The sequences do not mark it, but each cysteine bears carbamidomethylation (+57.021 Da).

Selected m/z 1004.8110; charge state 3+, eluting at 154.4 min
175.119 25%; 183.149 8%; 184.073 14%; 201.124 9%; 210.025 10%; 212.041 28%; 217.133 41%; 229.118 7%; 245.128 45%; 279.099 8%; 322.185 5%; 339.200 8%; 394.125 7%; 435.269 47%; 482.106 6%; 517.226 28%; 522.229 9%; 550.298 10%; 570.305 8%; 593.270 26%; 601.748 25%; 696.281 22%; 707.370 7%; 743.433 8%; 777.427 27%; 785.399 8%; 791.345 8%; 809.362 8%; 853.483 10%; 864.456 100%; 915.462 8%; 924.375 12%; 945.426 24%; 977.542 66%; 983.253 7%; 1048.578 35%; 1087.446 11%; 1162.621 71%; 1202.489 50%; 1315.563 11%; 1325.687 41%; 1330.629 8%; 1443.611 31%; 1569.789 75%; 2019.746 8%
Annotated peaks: 175.119 [y1], 322.185 [y2], 435.269 [y3], 550.298 [y4], 777.427 [y6], 864.456 [y7], 977.542 [y8], 1048.578 [y9], 1162.621 [y10], 1325.687 [y11], 1569.789 [y13], 785.399 [y13(2+)], 696.281 [b6], 809.362 [b7], 924.375 [b8], 1087.446 [b9], 1202.489 [b10], 601.748 [b10(2+)], 1315.563 [b11], 1443.611 [b12], 791.345 [b7-18], 201.124 [IS internal], 217.133 [PF-28 internal], 229.118 [ID internal], 245.128 [PF internal], 279.099 [DY internal], 339.200 [LQP internal], 394.125 [DYD internal], 593.270 [PFYNA internal]
Ranked matches:
#1 NPDMHTIDYDLQPFYNAISNLDIFR 0.99
Modified residues: none | Chemical formula: C136H198N34O42S | Calculated mass: 3011.4124 Da | Explained intensity: 81% | Cleavages seen: 17 of 24 | Source protein: Apolipoprotein B-100 (apoba, A0A1S3SQ44) | Location: 3112-3136 | Observed mass: 3011.411 Da

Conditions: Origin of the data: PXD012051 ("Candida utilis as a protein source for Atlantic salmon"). The sample material stems from Salmo salar. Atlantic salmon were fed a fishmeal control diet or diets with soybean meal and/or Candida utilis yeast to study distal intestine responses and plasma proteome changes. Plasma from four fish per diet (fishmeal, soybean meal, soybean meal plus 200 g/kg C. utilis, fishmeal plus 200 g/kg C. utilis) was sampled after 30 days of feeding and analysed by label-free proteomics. Conditions of this sample: material: blood plasma. Enzyme used for proteolysis: trypsin. The instrument used was Q Exactive.